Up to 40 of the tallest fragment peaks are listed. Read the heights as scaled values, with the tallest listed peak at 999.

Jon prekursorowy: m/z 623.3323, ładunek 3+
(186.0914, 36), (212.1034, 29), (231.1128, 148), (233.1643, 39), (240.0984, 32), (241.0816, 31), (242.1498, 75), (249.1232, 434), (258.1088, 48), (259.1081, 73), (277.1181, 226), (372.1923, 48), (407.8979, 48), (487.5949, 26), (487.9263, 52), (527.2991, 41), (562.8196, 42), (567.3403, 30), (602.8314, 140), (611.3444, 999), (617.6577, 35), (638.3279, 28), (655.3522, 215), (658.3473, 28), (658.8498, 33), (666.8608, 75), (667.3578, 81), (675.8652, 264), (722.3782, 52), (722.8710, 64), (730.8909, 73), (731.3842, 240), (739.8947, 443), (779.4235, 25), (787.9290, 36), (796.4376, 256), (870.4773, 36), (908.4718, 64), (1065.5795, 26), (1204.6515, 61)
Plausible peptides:
#1 EFIQEPAKNRPGPQTR, fairly high
Modifications: none | Formula: C81H130N26O25 | Calculated monoisotopic mass: 1866.9700 Da | Mass error: +2.7 ppm | Matched intensity: 86% | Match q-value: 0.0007 | From protein: Protein arginine N-methyltransferase 5 (PRMT5, O14744) | Protein positions: 53-68 | Organism: Homo sapiens
Peak annotations: 655.3522 (y6), 527.2991 (y9(2+)), 562.8196 (y10(2+)), 611.3444 (y11(2+)), 675.8652 (y12(2+)), 739.8947 (y13(2+)), 796.4376 (y14(2+)), 277.1181 (b2), 638.3279 (y6-NH3), 908.4718 (y8-NH3), 1204.6515 (y11-NH3), 602.8314 (y11-NH3(2+)), 666.8608 (y12-H2O(2+)), 667.3578 (y12-NH3(2+)), 730.8909 (y13-H2O(2+)), 731.3842 (y13-NH3(2+)), 787.9290 (y14-NH3(2+)), 259.1081 (b2-H2O), 372.1923 (b3-H2O), 249.1232 (a2), 617.6577 (prec-NH3(3+)), 240.0984 (QE-H2O internal), 242.1498 (IQ internal), 258.1088 (QE internal), 567.3403 (PAKNR internal)

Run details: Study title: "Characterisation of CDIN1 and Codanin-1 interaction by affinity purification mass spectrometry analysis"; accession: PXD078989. In terms of species, the sample is from Homo sapiens. Conditions of this sample: strain: HUDEP-2. enzyme=trypsin. Instrument used: Q Exactive. Fragmentation used: HCD.